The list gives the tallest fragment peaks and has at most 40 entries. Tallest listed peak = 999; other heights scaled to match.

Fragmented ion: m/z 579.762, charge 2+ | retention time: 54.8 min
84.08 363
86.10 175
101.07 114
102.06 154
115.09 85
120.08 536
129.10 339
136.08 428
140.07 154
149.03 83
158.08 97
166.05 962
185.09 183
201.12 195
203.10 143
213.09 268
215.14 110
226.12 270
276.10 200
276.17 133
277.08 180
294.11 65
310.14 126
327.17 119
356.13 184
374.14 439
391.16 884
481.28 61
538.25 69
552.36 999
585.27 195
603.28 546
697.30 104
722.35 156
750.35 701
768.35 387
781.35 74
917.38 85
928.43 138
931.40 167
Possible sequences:
  ETFKDFPQM(ox), 99%
Formula: C52H75N11O17S; Calculated mass: 1157.5063 Da; Matched intensity: 63%; Bonds covered: 5 of 8; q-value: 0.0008; Neutral mass: 1157.509 Da
Assigned peaks: 166.05 = y1, 294.11 = y2, 391.16 = y3, 781.35 = y6, 928.43 = y7, 768.35 = b6, 276.10 = y2-H2O, 277.08 = y2-NH3, 327.17 = y3-CH4SO, 374.14 = y3-NH3, 213.09 = b2-H2O, 603.28 = b5-H2O, 750.35 = b6-H2O, 102.06 = a1, 203.10 = a2, 226.12 = int PQ, 276.17 = int FK, 84.08 = imm. K-NH3, 101.07 = imm. Q, 120.08 = imm. F

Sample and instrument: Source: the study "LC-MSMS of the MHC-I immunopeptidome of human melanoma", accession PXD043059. The specimen is from Homo sapiens. Sample conditions: extract: MHC class I immunoprecipitated peptides. No protease was added before measurement. Run on orbitrap.